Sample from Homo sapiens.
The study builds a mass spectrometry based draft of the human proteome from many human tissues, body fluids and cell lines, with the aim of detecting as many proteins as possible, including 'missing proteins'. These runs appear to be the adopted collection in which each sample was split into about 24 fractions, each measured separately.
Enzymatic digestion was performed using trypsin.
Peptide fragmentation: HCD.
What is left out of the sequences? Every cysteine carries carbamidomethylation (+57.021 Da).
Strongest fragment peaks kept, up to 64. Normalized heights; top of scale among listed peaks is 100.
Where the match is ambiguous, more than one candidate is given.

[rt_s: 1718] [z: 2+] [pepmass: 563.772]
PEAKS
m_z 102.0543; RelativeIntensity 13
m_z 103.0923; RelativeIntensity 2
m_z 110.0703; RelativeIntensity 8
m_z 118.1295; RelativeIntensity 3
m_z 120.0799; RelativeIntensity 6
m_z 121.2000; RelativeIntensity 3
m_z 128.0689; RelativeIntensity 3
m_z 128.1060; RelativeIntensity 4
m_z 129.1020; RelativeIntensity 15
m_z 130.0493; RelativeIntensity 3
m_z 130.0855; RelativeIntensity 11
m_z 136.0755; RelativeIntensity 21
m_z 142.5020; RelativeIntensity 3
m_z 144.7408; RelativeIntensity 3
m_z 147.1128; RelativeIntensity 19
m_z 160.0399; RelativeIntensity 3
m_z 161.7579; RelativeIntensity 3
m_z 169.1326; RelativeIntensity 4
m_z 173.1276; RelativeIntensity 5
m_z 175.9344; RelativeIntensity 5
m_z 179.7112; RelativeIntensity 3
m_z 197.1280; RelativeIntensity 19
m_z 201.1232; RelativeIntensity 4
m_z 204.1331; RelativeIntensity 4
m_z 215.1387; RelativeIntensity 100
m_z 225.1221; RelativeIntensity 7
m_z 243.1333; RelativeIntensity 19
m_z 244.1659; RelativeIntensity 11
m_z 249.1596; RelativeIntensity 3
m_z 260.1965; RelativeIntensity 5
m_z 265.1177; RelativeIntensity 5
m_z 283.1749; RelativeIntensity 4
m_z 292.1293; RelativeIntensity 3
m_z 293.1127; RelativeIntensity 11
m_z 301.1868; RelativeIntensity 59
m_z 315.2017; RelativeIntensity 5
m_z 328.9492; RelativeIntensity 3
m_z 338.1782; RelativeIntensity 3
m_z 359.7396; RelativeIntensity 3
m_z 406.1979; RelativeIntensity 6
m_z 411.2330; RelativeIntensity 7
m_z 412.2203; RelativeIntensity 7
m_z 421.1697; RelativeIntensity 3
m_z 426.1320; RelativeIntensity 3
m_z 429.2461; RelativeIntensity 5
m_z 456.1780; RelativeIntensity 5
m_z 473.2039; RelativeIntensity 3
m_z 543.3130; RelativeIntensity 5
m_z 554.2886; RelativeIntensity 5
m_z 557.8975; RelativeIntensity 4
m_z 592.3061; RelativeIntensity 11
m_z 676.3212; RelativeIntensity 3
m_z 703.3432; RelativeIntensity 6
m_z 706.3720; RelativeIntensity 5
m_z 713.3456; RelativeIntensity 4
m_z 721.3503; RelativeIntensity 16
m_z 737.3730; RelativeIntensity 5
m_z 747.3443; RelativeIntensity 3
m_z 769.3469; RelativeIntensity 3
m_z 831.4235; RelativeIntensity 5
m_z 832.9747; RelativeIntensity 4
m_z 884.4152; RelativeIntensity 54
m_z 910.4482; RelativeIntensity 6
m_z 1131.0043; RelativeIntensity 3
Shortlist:
1. [Acetyl]-SIYEYQPGK | 0.99
Calculated monoisotopic mass: 1125.5342 Da
From protein: Sorbin and SH3 domain-containing protein 1 (SORBS1, Q9BX66)
Position in protein: 534-542
Protein's organism: Homo sapiens
Peak annotations: 102.0543: a1 | 129.1020: y1-H2O | 130.0493: b1 | 130.0855: y1-NH3 | 136.0755: immonium Y | 147.1128: y1 | 204.1331: y2 | 215.1387: a2 | 225.1221: b2-H2O | 243.1333: b2 | 265.1177: internal-YE-CO | 283.1749: y3-H2O | 292.1293: internal-YQ | 293.1127: internal-YE | 301.1868: y3 | 406.1979: b3 | 411.2330: y4-H2O | 412.2203: y4-NH3 | 421.1697: internal-EYQ | 429.2461: y4 | 456.1780: internal-YEY | 592.3061: y5 | 703.3432: y6-H2O | 721.3503: y6 | 884.4152: y7